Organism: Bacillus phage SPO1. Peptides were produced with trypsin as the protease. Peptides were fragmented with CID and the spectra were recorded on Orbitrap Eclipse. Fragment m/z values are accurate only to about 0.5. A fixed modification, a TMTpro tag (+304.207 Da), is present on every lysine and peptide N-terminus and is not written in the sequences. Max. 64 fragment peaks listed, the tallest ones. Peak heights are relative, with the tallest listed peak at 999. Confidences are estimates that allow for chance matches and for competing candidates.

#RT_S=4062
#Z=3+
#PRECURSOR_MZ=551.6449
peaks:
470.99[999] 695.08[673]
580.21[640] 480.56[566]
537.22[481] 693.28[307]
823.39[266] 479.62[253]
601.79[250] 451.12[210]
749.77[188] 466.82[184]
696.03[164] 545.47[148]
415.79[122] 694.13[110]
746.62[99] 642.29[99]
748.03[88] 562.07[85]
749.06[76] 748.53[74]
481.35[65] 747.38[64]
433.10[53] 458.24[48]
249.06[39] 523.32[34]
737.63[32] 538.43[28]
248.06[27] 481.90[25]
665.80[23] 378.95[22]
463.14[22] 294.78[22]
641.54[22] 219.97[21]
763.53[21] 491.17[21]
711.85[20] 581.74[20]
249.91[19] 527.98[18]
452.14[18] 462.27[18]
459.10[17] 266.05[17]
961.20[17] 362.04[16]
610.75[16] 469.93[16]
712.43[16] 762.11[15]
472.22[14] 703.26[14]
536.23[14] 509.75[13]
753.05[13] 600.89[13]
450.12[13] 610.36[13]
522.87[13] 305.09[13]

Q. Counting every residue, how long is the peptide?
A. The peptide has 8 residues.

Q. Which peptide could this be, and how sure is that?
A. QFDQHLEK - 0.99

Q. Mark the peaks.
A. y4 2+ (415.79), b1 (433.10), y1 (451.12), y1 isotope (452.14), y5 2+ (479.62), b5 2+ (480.56), y6 2+ or b6 2+ (537.22), precursor-H2O 3+ (545.47), y2 or b2 (580.21), b7 2+ or y7-H2O 2+ (601.79), y3 (693.28), y3 isotope (694.13), b3 (695.08), b3 isotope (696.03), b4 (823.39)

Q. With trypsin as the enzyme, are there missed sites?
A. None were missed.

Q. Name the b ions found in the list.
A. b1, b3, b4 and b5.

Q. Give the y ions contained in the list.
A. y1, y3, y4 and y5.

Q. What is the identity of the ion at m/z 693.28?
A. The signal at m/z 693.28 is annotated y3: the last 3 residues (LEK), charge 1+.